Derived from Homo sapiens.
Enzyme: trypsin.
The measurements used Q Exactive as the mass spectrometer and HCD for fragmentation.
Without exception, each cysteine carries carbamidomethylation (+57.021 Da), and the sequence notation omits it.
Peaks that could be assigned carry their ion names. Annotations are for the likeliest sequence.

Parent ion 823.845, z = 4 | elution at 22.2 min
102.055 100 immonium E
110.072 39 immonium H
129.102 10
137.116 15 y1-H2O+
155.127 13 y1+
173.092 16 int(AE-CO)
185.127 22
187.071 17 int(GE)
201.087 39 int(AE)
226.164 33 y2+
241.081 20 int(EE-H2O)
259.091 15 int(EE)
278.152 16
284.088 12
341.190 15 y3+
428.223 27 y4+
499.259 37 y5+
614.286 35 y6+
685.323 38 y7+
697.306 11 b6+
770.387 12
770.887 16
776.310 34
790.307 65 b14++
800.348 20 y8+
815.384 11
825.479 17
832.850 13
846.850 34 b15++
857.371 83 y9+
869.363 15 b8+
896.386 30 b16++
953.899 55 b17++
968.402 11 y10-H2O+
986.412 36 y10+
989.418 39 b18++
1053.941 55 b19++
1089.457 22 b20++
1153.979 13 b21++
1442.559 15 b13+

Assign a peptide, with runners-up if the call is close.
1. SR(+10)GEQEGDEEEEGHIVDAEAEEGDADASDAK(+8) 99%

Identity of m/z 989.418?
m/z 989.418 corresponds to b18++, i.e. the first 18 residues (SRGEQEGDEEEEGHIVDA), charge 2+.

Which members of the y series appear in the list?
y1, y2, y3, y4, y5, y6, y7, y8, y9 and y10.

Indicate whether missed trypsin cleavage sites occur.
Count: 0.